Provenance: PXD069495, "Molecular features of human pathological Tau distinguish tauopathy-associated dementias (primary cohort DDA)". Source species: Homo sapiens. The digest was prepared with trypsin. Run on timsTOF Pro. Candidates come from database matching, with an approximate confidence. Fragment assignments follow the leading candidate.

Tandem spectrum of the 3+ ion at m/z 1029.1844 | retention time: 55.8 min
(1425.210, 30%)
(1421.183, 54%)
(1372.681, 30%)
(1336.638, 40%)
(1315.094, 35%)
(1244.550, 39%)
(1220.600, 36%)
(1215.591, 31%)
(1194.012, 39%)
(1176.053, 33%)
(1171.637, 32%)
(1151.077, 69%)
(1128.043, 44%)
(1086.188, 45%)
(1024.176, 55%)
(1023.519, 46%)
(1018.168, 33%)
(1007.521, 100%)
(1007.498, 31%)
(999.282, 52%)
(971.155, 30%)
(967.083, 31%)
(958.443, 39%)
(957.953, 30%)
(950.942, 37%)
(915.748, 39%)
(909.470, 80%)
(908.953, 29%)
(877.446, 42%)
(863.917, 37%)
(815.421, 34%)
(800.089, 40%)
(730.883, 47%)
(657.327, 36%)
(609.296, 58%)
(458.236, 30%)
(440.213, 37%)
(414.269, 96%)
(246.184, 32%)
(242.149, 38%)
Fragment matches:
  414.269 y4
  1023.519 parent-NH3^3
  1336.638 b25^2
  1244.550 b23^2
  242.149 b2
  440.213 b4-H2O
  657.327 b6
  815.421 y16^2
  1176.053 b22^2
  246.184 y2
  1171.637 y11
  1007.498 y19^2
  957.953 b18^2
Sequence: LQTDQAEASKPTWGTQGDFSTTHALPAVK, 0.90
Mods: none; Calculated mass: 3084.5152 Da; Precursor error: +5.2 ppm; Matched intensity: 31%; Bonds covered: 9 of 28; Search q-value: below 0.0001; Species: Homo sapiens; Neutral mass: 3084.531 Da; Order not fixed by the main ion series: L1-Q2, T3-A6, E7-K10, P11-W13, G14-D18, F19-T22, A24-L25, P26-A27, V28-K29